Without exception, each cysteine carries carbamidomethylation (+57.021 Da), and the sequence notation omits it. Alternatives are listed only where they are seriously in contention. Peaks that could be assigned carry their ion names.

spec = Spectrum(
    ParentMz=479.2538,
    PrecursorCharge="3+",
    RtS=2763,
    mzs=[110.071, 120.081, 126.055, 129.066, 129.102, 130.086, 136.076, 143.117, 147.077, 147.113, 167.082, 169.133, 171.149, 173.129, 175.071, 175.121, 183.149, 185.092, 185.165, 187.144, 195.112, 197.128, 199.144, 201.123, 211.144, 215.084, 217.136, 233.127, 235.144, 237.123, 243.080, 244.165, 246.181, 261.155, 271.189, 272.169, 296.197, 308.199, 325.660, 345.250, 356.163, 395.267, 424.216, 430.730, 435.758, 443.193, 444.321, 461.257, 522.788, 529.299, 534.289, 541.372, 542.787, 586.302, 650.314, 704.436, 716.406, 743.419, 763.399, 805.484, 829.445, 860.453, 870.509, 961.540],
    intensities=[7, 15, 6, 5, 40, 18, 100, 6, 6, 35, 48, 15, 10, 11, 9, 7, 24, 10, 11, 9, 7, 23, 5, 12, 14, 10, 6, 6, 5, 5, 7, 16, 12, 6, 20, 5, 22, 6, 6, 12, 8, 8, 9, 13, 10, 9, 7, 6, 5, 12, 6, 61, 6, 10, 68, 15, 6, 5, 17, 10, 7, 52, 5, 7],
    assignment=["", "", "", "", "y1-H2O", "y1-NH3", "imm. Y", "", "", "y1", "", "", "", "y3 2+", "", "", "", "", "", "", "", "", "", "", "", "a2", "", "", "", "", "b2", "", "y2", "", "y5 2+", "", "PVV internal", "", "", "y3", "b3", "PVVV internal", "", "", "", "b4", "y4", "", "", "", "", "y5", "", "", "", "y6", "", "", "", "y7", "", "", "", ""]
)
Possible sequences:
* [Glu->pyro-Glu]-EMLSSTTYPVVVK [moderate, 65%]
* something else [very weak, 35%]
Precursor neutral mass: 1434.740 Da

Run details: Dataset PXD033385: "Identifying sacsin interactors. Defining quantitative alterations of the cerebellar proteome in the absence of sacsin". Organisms in this study: Homo sapiens and Mus musculus. Sample conditions: strain: C57BL/6; material: cerebellum; genotype: wild type; extract: whole tissue lysate (8 M urea); method: Orbitrap Exploris 480. Cleaved with trypsin. Fragmented using HCD.